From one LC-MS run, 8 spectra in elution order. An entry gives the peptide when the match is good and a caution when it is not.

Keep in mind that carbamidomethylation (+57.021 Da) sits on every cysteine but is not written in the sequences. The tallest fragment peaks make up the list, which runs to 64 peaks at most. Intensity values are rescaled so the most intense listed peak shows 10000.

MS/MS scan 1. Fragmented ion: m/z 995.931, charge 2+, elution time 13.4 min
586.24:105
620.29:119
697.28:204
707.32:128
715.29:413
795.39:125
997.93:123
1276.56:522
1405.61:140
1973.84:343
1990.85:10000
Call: EAGAEQEPEDDLSTENEK [weak]
Measured neutral mass: 1989.847 Da
Peaks accounted for:
586.24,b(6)
620.29,y(5)
697.28,b(7)-H2O
707.32,y(6)
715.29,b(7)
1276.56,y(11)
1405.61,y(12)
1990.85,prec

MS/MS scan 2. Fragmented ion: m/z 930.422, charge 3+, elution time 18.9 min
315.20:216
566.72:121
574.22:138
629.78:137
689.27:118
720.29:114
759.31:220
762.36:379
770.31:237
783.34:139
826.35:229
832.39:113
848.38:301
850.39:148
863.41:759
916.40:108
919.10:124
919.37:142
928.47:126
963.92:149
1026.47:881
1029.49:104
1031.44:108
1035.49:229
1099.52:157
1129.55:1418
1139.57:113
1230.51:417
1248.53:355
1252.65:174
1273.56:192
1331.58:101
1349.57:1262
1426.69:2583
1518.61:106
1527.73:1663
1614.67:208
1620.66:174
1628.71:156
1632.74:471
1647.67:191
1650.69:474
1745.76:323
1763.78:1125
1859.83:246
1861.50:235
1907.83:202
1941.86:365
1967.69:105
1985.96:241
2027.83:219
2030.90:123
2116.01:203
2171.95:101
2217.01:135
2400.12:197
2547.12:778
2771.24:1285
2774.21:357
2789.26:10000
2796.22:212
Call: EIM[+15.9949]DSQKPGNCCTLIYTSGTTGDPK [very strong]
Molecular formula: C114H185N31O44S3 | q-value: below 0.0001 | Measured neutral mass: 2788.244 Da
Peaks accounted for:
574.22,b(5)-H2O
720.29,b(6)
762.36,y(8)
848.38,b(7)
863.41,y(9)
963.92,b(16) 2+
1026.47,y(10)
1035.49,y(19) 2+
1099.52,y(20) 2+
1139.57,y(11)
1252.65,y(12)
1273.56,b(23) 2+
1650.69,b(14)
1745.76,b(15)-H2O
1763.78,b(15)
1941.86,y(18)
2171.95,b(19)
2400.12,y(22)
2547.12,y(23)
2789.26,prec

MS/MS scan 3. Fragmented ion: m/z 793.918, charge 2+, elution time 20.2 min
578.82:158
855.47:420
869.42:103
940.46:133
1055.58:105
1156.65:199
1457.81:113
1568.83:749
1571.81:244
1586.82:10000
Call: EGLMTTVHAVTATQK [strong]
Molecular formula: C67H115N19O23S | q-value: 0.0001 | Measured neutral mass: 1585.821 Da
Peaks accounted for:
578.82,y(11) 2+
855.47,y(8)
869.42,b(8)
940.46,b(9)
1055.58,y(10)
1156.65,y(11)
1457.81,y(14)
1586.82,prec

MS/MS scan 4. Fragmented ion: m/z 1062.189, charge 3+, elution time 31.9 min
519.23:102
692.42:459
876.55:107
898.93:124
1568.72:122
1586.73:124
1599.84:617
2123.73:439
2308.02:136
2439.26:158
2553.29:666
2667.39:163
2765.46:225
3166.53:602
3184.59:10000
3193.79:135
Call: TTGCVLDSGDGVSHTVPIYEGYALPHAIVR [weak]
Measured neutral mass: 3183.545 Da
Peaks accounted for:
519.23,b(5)
692.42,y(6)
876.55,y(8)
898.93,b(18) 2+
1568.72,b(16)-H2O
1586.73,b(16)
2553.29,y(24)
2765.46,y(26)
3184.59,prec

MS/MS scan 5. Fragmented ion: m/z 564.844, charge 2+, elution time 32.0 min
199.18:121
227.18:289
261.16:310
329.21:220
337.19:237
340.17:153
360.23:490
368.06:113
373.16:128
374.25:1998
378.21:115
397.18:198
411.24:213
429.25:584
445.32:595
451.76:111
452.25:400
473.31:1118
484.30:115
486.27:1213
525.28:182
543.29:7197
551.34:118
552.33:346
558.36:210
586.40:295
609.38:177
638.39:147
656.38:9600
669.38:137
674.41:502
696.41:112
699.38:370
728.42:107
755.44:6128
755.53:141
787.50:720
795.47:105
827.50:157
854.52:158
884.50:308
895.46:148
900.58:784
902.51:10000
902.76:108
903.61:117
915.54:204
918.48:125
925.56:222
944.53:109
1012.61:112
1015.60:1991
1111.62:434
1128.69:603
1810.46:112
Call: ILFVLGGPGAGK [very strong]
Molecular formula: C54H89N13O13 | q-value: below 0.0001 | Measured neutral mass: 1127.673 Da
Peaks accounted for:
199.18,a(2)
227.18,b(2)
261.16,int LF
360.23,int LFV
374.25,b(3)
429.25,y(5)
445.32,a(4)
451.76,y(10) 2+
473.31,b(4)
486.27,y(6)
543.29,y(7)
586.40,b(5)
656.38,y(8)
755.44,y(9)
854.52,b(9)
902.51,y(10)
925.56,b(10)
1015.60,y(11)
1128.69,prec

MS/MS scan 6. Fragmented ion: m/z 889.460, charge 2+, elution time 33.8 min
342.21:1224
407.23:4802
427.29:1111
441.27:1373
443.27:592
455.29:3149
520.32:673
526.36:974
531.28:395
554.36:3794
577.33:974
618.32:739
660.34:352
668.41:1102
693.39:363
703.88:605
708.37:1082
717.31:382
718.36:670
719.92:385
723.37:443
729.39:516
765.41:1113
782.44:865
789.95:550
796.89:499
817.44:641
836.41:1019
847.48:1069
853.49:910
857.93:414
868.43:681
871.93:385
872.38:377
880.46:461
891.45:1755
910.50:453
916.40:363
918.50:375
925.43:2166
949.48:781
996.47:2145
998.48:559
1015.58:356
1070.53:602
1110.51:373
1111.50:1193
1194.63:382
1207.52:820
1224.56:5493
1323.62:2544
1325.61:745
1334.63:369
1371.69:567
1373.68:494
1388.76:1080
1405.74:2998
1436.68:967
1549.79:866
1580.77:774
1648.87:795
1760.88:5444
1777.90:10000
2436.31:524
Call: LDILVNNAGCMGLPYK [very strong]
Molecular formula: C78H128N20O23S2 | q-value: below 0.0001 | Measured neutral mass: 1776.905 Da
Peaks accounted for:
342.21,b(3)
407.23,y(3)
441.27,int DILV
455.29,b(4)
520.32,y(4)
526.36,a(5)
554.36,b(5)
577.33,y(5)
668.41,b(6)
708.37,y(6)
765.41,b(7)-NH3
782.44,b(7)
853.49,b(8)
880.46,prec-H2O 2+
910.50,b(9)
925.43,y(8)
996.47,y(9)
1070.53,b(10)
1110.51,y(10)
1207.52,y(11)-NH3
1224.56,y(11)
1323.62,y(12)
1371.69,b(13)
1436.68,y(13)
1549.79,y(14)
1777.90,prec

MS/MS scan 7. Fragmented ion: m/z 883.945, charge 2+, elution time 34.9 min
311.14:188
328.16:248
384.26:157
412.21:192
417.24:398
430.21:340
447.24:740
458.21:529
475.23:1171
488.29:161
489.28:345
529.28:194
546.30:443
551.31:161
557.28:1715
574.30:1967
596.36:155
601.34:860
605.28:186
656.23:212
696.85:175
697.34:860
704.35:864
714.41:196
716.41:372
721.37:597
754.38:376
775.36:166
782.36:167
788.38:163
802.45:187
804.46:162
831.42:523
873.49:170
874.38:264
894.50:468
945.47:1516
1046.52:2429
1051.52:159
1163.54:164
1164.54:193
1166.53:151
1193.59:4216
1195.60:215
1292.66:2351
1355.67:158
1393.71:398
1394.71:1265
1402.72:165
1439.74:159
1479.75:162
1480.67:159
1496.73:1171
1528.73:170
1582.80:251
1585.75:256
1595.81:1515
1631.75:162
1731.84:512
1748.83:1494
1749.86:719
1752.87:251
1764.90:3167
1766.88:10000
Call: GNVGFVFTNDDLAEIR [very strong]
Molecular formula: C78H119N21O26 | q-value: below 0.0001 | Measured neutral mass: 1765.875 Da
Peaks accounted for:
311.14,b(4)-NH3
328.16,b(4)
417.24,y(3)
447.24,a(5)
458.21,b(5)-NH3
475.23,b(5)
488.29,y(4)
546.30,a(6)
557.28,b(6)-NH3
574.30,b(6)
704.35,b(7)-NH3
716.41,y(6)
721.37,b(7)
831.42,y(7)
945.47,y(8)
1046.52,y(9)
1166.53,b(11)
1193.59,y(10)
1292.66,y(11)
1439.74,y(12)
1496.73,y(13)
1595.81,y(14)
1766.88,prec

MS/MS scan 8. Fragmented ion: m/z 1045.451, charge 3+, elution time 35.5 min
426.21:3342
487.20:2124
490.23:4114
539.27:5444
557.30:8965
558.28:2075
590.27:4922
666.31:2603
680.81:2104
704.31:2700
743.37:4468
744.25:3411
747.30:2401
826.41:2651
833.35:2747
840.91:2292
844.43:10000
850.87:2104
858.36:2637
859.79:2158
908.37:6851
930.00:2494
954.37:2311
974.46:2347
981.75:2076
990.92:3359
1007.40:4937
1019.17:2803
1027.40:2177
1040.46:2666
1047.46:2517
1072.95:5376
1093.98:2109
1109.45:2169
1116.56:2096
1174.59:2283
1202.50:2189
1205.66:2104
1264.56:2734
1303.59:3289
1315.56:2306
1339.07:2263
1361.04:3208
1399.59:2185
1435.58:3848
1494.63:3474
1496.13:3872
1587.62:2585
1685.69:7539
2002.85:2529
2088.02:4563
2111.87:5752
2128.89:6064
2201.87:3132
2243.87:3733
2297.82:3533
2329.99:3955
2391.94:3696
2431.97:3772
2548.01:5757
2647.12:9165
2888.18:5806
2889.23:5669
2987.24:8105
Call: DNLTLWTSDQEPDNADANQGDMNVQDVE [strong]
Molecular formula: C127H192N36O55S | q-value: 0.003 | Measured neutral mass: 3133.331 Da
Peaks accounted for:
539.27,b(5)-H2O
557.30,b(5)
743.37,b(6)
826.41,b(7)-H2O
844.43,b(7)
1303.59,b(11)
2111.87,b(19)-NH3
2128.89,b(19)
2391.94,y(22)
2431.97,b(22)
2888.18,b(26)
2987.24,b(27)

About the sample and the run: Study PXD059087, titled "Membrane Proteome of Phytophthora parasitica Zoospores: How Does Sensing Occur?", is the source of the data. Material from Phytophthora nicotianae was analysed. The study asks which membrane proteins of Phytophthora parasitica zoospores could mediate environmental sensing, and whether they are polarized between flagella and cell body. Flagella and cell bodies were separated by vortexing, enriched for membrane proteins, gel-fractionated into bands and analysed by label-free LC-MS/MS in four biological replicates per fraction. Flagella and cell bodies separated, membrane proteins enriched (Mem-PER kit), SDS-PAGE gel bands trypsin-digested, C18 desalted; nanoElute C18 Aurora column, timsTOF Pro, positive DDA-PASEF, PEAKS label-free quantification. Sample details: material: zoospore flagella membrane fraction; time: zoospore stage; medium: V8 liquid medium, then 2% water agar for 7 days, zoospores released in water; extract: membrane-enriched (Mem-PER), SDS-PAGE gel band in-gel tryptic digest. Digestion enzyme: trypsin. The peptides were measured on timsTOF Pro.